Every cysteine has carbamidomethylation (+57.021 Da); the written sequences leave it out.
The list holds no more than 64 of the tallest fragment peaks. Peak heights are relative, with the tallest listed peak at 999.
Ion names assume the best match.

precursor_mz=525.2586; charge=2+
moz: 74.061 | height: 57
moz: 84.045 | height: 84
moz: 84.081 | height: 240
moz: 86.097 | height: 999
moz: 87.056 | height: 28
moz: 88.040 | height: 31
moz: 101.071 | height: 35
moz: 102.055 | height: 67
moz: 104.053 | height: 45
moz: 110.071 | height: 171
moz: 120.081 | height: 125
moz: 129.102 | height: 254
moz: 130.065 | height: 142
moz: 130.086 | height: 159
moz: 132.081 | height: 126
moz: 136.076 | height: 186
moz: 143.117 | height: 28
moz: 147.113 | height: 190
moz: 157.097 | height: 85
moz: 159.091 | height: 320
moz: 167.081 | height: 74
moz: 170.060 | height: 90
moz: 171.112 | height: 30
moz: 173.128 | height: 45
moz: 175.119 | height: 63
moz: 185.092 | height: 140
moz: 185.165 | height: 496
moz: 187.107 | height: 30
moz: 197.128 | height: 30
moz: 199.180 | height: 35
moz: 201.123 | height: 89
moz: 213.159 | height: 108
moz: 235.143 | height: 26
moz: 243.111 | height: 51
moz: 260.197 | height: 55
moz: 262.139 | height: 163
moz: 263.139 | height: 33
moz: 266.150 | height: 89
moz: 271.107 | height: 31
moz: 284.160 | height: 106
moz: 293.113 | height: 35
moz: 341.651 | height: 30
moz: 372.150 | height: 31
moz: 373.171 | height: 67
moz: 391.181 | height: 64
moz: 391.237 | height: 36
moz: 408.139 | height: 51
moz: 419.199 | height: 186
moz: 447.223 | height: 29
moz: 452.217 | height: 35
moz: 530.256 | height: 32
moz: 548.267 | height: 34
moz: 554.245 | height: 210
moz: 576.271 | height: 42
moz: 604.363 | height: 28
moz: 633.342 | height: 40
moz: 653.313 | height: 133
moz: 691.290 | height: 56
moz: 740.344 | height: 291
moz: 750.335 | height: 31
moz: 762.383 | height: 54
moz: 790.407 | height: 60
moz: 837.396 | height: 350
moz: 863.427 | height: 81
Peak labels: 74.061 T immonium; 84.045 E-H2O immonium; 84.081 K-NH3 immonium; 86.097 L/I immonium; 87.056 N immonium; 101.071 Q immonium; 102.055 E immonium; 104.053 M immonium; 129.102 y1-H2O; 130.086 y1-NH3; 147.113 y1; 159.091 W immonium; 260.197 y2; 372.150 internal ENQ; 391.237 y3; 633.342 y5; 762.383 y6; 863.427 y7
Call: WTENQMIK (prob. 99%)
Elemental formula: C46H72N12O14S
Monoisotopic mass: 1048.5012 Da
Precursor mass error: +1.4 ppm
Share of listed intensity explained: 39%
Bonds covered: 6 of 7
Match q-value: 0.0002
Order not fixed by the main ion series: N4-Q5

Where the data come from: Source organism: Mytilus edulis. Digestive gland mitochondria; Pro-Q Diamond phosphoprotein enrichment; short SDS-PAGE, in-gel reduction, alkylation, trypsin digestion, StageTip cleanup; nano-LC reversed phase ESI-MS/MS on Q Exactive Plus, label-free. The sample: material: digestive gland mitochondria; extract: phosphoprotein enrichment; treatment: hypoxia-reoxygenation (10 min anoxia, 15 min reoxygenation). The protein sample was treated with trypsin for digestion.